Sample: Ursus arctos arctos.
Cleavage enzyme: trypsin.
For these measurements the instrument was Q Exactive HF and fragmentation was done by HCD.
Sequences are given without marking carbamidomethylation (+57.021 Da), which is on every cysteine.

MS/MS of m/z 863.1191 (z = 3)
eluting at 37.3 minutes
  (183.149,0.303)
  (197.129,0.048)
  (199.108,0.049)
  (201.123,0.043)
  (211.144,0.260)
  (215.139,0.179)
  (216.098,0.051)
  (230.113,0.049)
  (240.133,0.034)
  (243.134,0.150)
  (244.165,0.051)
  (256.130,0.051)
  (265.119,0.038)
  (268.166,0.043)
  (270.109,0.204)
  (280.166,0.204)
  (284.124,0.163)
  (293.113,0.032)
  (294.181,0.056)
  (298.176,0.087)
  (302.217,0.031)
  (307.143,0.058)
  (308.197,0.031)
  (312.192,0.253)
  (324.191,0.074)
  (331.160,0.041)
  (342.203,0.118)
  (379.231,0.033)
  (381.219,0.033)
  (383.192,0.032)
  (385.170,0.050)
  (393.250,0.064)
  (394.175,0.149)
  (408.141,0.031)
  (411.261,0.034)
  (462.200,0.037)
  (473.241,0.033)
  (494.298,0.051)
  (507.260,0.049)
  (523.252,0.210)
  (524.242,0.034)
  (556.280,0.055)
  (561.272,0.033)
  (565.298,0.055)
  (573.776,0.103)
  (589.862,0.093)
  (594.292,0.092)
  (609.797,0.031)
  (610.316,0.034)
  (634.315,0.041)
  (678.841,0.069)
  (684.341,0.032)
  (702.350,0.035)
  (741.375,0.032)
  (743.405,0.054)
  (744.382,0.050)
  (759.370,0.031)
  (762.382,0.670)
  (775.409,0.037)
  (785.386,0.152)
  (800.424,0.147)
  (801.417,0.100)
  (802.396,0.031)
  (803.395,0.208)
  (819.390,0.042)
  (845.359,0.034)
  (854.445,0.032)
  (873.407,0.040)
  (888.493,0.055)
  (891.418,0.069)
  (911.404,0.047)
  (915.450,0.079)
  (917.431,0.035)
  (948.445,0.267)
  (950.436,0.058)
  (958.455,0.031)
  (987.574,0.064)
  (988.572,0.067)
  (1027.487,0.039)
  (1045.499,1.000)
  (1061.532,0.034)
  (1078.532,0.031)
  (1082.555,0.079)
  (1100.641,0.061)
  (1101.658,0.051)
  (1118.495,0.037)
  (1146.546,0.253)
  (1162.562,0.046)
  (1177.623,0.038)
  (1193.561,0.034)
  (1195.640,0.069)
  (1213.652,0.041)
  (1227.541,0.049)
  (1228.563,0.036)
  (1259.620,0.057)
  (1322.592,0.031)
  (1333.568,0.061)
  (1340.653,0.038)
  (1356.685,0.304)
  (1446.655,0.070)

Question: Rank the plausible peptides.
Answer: EIVMTQTPLSLP[Oxidation]VTLGEPASISCK
ID confidence: 99%
Other candidates: none

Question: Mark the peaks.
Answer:
  762.382 y7
  1356.685 y13-H2O
  948.445 y9
  312.192 int TPL
  803.395 b7
  280.166 int PLS-H2O
  215.139 a2
  284.124 int GEP
  785.386 b7-H2O
  243.134 b2
  394.175 y3
  342.203 b3
  594.292 y5
  298.176 int PLS
  1082.555 b10-H2O
  324.191 b3-H2O
  678.841 y13-H2O++
  1195.640 b11-H2O
  891.418 y8
  307.143 y2
  294.181 int TPL-H2O
  556.280 b5-H2O
  256.130 int PAS
  385.170 int EPAS
  507.260 y4
  331.160 int TQT
  1213.652 b11
  873.407 y8-H2O
  462.200 int MTQT
  702.350 b6
  411.261 int PLSL
  1061.532 y10
  473.241 b4
  684.341 b6-H2O

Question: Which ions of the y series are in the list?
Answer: y2, y3, y4, y5, y7, y8, y9 and y10.